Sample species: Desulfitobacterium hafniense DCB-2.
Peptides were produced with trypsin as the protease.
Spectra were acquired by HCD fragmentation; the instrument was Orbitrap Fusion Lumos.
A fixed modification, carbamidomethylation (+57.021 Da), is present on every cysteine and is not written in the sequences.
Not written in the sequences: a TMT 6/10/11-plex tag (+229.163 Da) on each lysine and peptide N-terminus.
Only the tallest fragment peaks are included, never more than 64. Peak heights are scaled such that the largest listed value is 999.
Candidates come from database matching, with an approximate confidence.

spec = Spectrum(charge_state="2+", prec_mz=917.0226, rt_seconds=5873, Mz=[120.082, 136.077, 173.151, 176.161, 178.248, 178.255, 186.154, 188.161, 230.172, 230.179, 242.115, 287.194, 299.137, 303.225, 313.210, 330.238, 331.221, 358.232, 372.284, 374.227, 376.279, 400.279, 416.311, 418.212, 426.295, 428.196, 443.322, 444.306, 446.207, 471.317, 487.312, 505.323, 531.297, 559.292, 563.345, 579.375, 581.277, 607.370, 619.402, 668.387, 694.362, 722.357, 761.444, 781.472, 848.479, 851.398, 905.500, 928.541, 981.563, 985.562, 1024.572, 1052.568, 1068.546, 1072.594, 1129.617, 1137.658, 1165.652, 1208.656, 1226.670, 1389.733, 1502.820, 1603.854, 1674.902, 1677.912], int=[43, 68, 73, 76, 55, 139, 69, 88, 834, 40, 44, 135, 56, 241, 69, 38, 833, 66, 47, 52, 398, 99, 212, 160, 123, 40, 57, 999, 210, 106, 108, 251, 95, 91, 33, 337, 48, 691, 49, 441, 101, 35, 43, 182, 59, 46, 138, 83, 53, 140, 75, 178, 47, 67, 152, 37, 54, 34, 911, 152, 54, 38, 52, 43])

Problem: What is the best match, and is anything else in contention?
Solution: {"TLYPGSGFIYEK": "99%"}

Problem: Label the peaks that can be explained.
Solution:
444.306 b2
1226.670 y9
230.172 tag ion
331.221 b1
607.370 b3
668.387 y3
376.279 y1
579.375 a3
505.323 y2
303.225 a1
416.311 a2
446.207 internal-PGSGF
781.472 y4
1052.568 b8
1389.733 y10
1129.617 y8
985.562 y6
905.500 b7
426.295 b2-H2O
487.312 y2-H2O
559.292 internal-PGSGFI
928.541 y5
1024.572 a8
136.077 Imm-Y
1072.594 y7
848.479 b6
299.137 internal-PGSG
1165.652 b9
1502.820 y11
242.115 internal-PGS
761.444 b5
120.082 Imm-F
1137.658 a9
1208.656 y9-H2O

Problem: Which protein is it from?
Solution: Histone deacetylase superfamily (Dhaf_2733, B8FWE7), residues 175 to 186.

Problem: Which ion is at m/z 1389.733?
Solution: Ion: y10. m/z: 1389.733. Corresponds to the last 10 residues (YPGSGFIYEK), charge 1+.

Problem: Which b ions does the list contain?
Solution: b1, b2, b3, b5, b6, b7, b8 and b9.